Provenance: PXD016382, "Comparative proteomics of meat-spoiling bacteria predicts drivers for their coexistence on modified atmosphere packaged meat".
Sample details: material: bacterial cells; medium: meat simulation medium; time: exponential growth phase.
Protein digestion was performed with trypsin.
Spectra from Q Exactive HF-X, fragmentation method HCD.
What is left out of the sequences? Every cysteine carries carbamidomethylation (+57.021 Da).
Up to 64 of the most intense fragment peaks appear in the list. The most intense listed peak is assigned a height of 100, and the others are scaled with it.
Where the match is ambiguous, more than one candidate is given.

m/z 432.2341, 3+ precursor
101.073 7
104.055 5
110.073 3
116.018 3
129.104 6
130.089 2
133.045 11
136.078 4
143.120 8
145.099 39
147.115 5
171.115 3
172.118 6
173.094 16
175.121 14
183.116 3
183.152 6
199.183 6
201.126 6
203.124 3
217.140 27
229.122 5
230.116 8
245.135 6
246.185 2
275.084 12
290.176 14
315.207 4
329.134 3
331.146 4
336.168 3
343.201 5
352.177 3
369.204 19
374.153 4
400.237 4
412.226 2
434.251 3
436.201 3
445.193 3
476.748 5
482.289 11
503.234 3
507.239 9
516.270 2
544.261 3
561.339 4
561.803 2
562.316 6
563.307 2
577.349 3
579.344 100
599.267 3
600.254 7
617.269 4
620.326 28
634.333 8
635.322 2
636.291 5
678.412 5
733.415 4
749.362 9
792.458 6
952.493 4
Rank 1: TAGLCNVPIGHR
Reliability: near certain, 99%
Modifications: only the fixed ones
Chemical formula: C54H91N19O16S
Calculated mass: 1293.6612 Da
Error: +14.9 ppm
Matched intensity: 62%
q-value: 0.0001
Peaks accounted for:
101.073 7 unassigned
104.055 5 unassigned
110.073 3 immonium H
116.018 3 unassigned
129.104 6 unassigned
130.089 2 unassigned
133.045 11 immonium C(cam)
136.078 4 unassigned
143.120 8 int. GL-CO
145.099 39 a2
147.115 5 unassigned
171.115 3 int. GL
172.118 6 unassigned
173.094 16 b2
175.121 14 y1
183.116 3 unassigned
183.152 6 unassigned
199.183 6 unassigned
201.126 6 unassigned
203.124 3 unassigned
217.140 27 unassigned
229.122 5 unassigned
230.116 8 b3
245.135 6 unassigned
246.185 2 unassigned
275.084 12 int. CN
290.176 14 y5 2+
315.207 4 a4
329.134 3 unassigned
331.146 4 int. GLC
336.168 3 unassigned
343.201 5 b4
352.177 3 y3-NH3
369.204 19 y3
374.153 4 int. CNV
400.237 4 unassigned
412.226 2 unassigned
434.251 3 unassigned
436.201 3 unassigned
445.193 3 int. GLCN
476.748 5 y8 2+
482.289 11 y4
503.234 3 b5
507.239 9 unassigned
516.270 2 unassigned
544.261 3 unassigned
561.339 4 unassigned
561.803 2 y10 2+
562.316 6 y5-NH3
563.307 2 unassigned
577.349 3 unassigned
579.344 100 y5
599.267 3 b6-H2O
600.254 7 b6-NH3
617.269 4 unassigned
620.326 28 unassigned
634.333 8 unassigned
635.322 2 unassigned
636.291 5 unassigned
678.412 5 y6
733.415 4 unassigned
749.362 9 unassigned
792.458 6 y7
952.493 4 y8
Probably mixed in: LDAEGMVK (2+, m/z 431.73): y1 147.115; b2 229.122; y2 246.185; y4 434.251; b6 617.269; y6 634.333; y7 749.362